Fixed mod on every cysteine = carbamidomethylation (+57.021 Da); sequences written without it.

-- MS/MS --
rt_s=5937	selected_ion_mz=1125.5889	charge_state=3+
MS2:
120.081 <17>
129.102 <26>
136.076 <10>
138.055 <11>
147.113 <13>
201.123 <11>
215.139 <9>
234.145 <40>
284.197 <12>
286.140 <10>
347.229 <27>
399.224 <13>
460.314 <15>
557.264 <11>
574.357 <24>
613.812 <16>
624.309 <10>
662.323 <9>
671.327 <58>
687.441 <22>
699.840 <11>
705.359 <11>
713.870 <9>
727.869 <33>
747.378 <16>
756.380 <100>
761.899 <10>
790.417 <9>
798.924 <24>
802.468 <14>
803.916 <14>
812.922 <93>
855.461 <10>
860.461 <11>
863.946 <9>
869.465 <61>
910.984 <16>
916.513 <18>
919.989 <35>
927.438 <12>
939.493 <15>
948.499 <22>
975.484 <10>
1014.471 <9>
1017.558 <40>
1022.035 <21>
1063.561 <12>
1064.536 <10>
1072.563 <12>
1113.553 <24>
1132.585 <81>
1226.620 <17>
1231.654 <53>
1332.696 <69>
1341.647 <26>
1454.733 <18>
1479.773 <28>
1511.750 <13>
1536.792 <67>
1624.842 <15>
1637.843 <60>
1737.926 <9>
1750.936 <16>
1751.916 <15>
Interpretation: DKKHDATMSVLDIGLLTGFTVDTNDLNLLSK - 0.99
Chemical formula: C147H244N38O50S | Error: +0.3 ppm | Backbone bonds with an ion: 23 of 30 | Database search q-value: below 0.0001 | Species: Dicentrarchus labrax | Measured neutral mass: 3373.745 Da | Order taken from the database: D1-D5, A6-M8, V10-L11
Labelled peaks:
- imm F, 120.081
- y1-H2O, 129.102
- y1, 147.113
- internal TV, 201.123
- internal LT, 215.139
- y2, 234.145
- internal IGL, 284.197
- internal DIG, 286.140
- y3, 347.229
- internal LDIG, 399.224
- y4, 460.314
- y5, 574.357
- b11++, 613.812
- b5, 624.309
- b12-H2O++, 662.323
- b12++, 671.327
- y6, 687.441
- b13++, 727.869
- b14-H2O++, 747.378
- b14++, 756.380
- y7, 802.468
- b15-H2O++, 803.916
- b15++, 812.922
- b16-H2O++, 860.461
- b16++, 869.465
- b17-H2O++, 910.984
- y8, 916.513
- b17++, 919.989
- b8, 927.438
- b18-H2O++, 939.493
- b18++, 948.499
- b9, 1014.471
- y9, 1017.558
- b19++, 1022.035
- b20-H2O++, 1063.561
- b20++, 1072.563
- y10, 1132.585
- b11, 1226.620
- y11, 1231.654
- y12, 1332.696
- b12, 1341.647
- b13, 1454.733
- y13, 1479.773
- b14, 1511.750
- y14, 1536.792
- b15, 1624.842
- y15, 1637.843
- b16, 1737.926
- y16, 1750.936

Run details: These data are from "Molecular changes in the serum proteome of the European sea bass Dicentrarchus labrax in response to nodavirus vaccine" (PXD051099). Source species: Dicentrarchus labrax. Experimental condition: material: blood serum. Proteolytic enzyme: trypsin. Spectra were acquired on Orbitrap Exploris 480.